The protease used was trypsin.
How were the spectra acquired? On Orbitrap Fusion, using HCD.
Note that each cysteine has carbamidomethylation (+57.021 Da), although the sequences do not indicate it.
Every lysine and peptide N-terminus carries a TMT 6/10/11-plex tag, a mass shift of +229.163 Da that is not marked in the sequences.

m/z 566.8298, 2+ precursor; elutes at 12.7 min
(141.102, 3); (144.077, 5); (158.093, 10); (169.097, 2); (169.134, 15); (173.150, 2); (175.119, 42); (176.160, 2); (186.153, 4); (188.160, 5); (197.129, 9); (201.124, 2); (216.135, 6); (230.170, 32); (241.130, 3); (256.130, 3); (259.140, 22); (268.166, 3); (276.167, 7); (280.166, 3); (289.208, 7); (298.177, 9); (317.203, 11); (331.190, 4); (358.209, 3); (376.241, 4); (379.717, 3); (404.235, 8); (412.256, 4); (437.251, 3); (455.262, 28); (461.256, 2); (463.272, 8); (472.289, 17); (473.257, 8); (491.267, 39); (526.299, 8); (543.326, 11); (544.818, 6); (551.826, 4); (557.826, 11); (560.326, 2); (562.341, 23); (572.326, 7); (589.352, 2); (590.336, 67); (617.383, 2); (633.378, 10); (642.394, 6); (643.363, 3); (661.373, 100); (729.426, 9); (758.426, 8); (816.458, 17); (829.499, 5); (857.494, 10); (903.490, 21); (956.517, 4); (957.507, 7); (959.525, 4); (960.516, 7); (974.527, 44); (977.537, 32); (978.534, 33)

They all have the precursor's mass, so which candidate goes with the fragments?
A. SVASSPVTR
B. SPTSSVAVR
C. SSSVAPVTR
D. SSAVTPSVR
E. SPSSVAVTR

C, i.e. SSSVAPVTR. The b and y ion matches total 9 for A, 3 for B, 14 for C, 6 for D and 6 for E.

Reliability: firm
Interpreted peaks:
- 661.37: b5
- 590.34: b4
- 175.12: y1
- 491.27: b3
- 230.17: whole tag
- 455.26: y4-NH3
- 562.34: a4
- 259.14: y2-NH3
- 472.29: y4
- 816.46: y8
- 169.13: internal PV-CO
- 557.83: parent-H2O^2
- 317.20: b1
- 543.33: y5
- 857.49: b7
- 158.09: y1-NH3
- 633.38: a5
- 729.43: y7
- 298.18: internal PVT
- 197.13: internal PV
- 404.24: b2
- 526.30: y5-NH3
- 758.43: b6
- 473.26: b3-H2O
- 463.27: a3
- 289.21: a1
- 572.33: b4-H2O
- 276.17: y2
- 642.39: y6
- 829.50: a7
- 376.24: a2
- 643.36: b5-H2O
- 358.21: y3-NH3
- 268.17: internal VAP
- 280.17: internal PVT-H2O
- 141.10: internal AP-CO
- 201.12: internal VT
- 169.10: internal AP